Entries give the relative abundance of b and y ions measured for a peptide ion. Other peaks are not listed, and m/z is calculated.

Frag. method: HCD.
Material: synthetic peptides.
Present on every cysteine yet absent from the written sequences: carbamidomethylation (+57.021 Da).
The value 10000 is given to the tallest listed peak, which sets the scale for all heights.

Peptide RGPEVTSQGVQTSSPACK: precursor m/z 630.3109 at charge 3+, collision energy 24
[147.113 978] = y1 | [270.150 121] = b5(2+) | [307.143 749] = y2 |
[320.674 624] = b6(2+) | [325.152 164] = y6(2+) | [375.676 331] = y7(2+) |
[378.181 154] = y3 | [428.220 571] = b8(2+) | [439.705 2004] = y8(2+) |
[440.225 109] = b4 | [456.730 8032] = b9(2+) | [475.233 4207] = y4 |
[489.240 522] = y9(2+) | [506.265 2825] = b10(2+) | [517.750 205] = y10(2+) |
[539.294 2168] = b5 | [562.265 3210] = y5 | [570.294 1884] = b11(2+) |
[581.780 409] = y11(2+) | [620.818 3621] = b12(2+) | [625.296 231] = y12(2+) |
[640.341 1979] = b6 | [649.297 5215] = y6 | [664.334 182] = b13(2+) |
[727.373 1311] = b7 | [750.345 8296] = y7 | [791.895 161] = b16(2+) |
[855.432 2556] = b8 | [871.910 193] = b17(2+) | [878.404 9492] = y8 |
[912.453 10000] = b9 | [977.472 631] = y9 | [1011.522 5059] = b10 |
[1034.494 1788] = y10 | [1139.580 779] = b11 | [1162.552 248] = y11

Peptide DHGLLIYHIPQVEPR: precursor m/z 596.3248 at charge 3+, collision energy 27
[175.119 52] = y1 | [253.093 2190] = b2 | [272.172 1775] = y2 |
[310.115 423] = b3 | [314.674 14] = y5(2+) | [325.187 77] = b6(2+) |
[363.201 3279] = y6(2+) | [401.214 110] = y3 | [406.719 36] = b7(2+) |
[419.743 435] = y7(2+) | [423.199 446] = b4 | [475.248 8525] = b8(2+) |
[488.272 298] = y8(2+) | [500.283 331] = y4 | [531.790 3225] = b9(2+) |
[536.283 435] = b5 | [569.804 296] = y9(2+) | [580.317 47] = b10(2+) |
[626.346 248] = y10(2+) | [628.341 254] = y5 | [644.346 131] = b11(2+) |
[649.367 651] = b6 | [682.888 575] = y11(2+) | [693.880 136] = b12(2+) |
[725.394 10000] = y6 | [739.430 241] = y12(2+) | [758.401 540] = b13(2+) |
[767.941 2139] = y13(2+) | [812.430 1564] = b7 | [838.478 659] = y7 |
[949.489 775] = b8 | [975.537 193] = y8 | [1062.573 551] = b9 |
[1138.600 108] = y9

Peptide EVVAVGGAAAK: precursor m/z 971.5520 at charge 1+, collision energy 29
[328.187 1957] = b3 | [399.224 10000] = b4 | [417.246 3315] = y5 |
[474.267 9590] = y6 | [573.336 5049] = y7 | [644.373 3977] = y8 |
[683.372 5088] = b8 | [743.441 3826] = y9 | [754.409 4006] = b9

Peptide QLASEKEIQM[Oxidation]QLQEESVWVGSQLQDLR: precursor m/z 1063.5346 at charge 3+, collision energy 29
[175.119 1467] = y1 | [242.150 1617] = b2 | [288.203 3333] = y2 |
[313.187 974] = b3 | [403.230 905] = y3 | [529.262 274] = b5 |
[531.289 1205] = y4 | [587.792 291] = b10(2+) | [601.320 401] = y10(2+) |
[644.373 1569] = y5 | [651.822 773] = b11(2+) | [708.364 378] = b12(2+) |
[786.399 776] = b7 | [836.914 856] = b14(2+) | [859.463 1960] = y7 |
[887.442 676] = y15(2+) | [899.483 1974] = b8 | [901.435 752] = b15(2+) |
[916.485 10000] = y8 | [944.951 397] = b16(2+) | [1015.553 4775] = y9 |
[1027.542 737] = b9 | [1137.060 348] = b19(2+) | [1174.577 656] = b10 |
[1201.632 5981] = y10 | [1300.701 920] = y11 | [1387.733 1233] = y12 |
[1415.720 545] = b12 | [1516.775 552] = y13 | [1645.818 412] = y14

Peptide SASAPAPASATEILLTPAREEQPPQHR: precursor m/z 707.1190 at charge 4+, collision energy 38
[159.076 5645] = b2 | [175.119 8823] = y1 | [246.108 753] = b3 |
[312.178 649] = y2 | [317.146 2008] = b4 | [317.675 1135] = y5(2+) |
[414.198 1571] = b5 | [485.235 2493] = b6 | [520.274 588] = y13(3+) |
[634.342 4500] = y5 | [672.842 6836] = y11(2+) | [723.366 6313] = y12(2+) |
[762.401 2188] = y6 | [779.908 10000] = y13(2+) | [836.450 8027] = y14(2+) |
[891.443 1038] = y7 | [892.992 4587] = y15(2+) | [957.513 2249] = y16(2+) |
[1008.037 1882] = y17(2+) | [1020.486 982] = y8 | [1043.556 1498] = y18(2+) |
[1087.072 2546] = y19(2+) | [1122.590 2017] = y20(2+) | [1171.117 4507] = y21(2+)

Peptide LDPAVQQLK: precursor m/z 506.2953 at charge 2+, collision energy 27
[147.113 556] = y1 | [229.118 1175] = b2 | [260.197 915] = y2 |
[326.171 19] = b3 | [388.255 84] = y3 | [392.240 10000] = y7(2+) |
[397.208 39] = b4 | [449.753 252] = y8(2+) | [496.277 47] = b5 |
[516.314 282] = y4 | [615.382 674] = y5 | [686.420 567] = y6 |
[783.472 1897] = y7 | [865.478 27] = b8 | [898.499 131] = y8

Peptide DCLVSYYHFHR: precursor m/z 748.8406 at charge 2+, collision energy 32
[175.119 1912] = y1 | [276.065 7808] = b2 | [312.178 1151] = y2 |
[380.188 236] = y5(2+) | [389.149 3840] = b3 | [459.246 1788] = y3 |
[461.720 203] = y6(2+) | [488.217 416] = b4 | [505.236 895] = y7(2+) |
[554.770 464] = y8(2+) | [596.305 2239] = y4 | [611.312 201] = y9(2+) |
[691.327 149] = y10(2+) | [759.369 2468] = y5 | [922.432 2495] = y6 |
[1009.464 10000] = y7 | [1038.435 184] = b8 | [1108.532 4998] = y8 |
[1221.616 1851] = y9

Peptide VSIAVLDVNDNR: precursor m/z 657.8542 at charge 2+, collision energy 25
[175.119 111] = y1 | [187.108 859] = b2 | [289.162 897] = y2 |
[300.192 1204] = b3 | [371.229 4836] = b4 | [404.189 293] = y3 |
[423.209 149] = y7(2+) | [470.297 1992] = b5 | [472.743 295] = y8(2+) |
[508.262 231] = y9(2+) | [518.232 1652] = y4 | [564.804 911] = y10(2+) |
[583.381 452] = b6 | [608.320 154] = y11(2+) | [617.300 1915] = y5 |
[698.408 380] = b7 | [732.327 6089] = y6 | [797.477 113] = b8 |
[845.411 10000] = y7 | [944.480 4976] = y8 | [1015.517 4031] = y9 |
[1026.547 47] = b10 | [1128.601 562] = y10 | [1215.633 280] = y11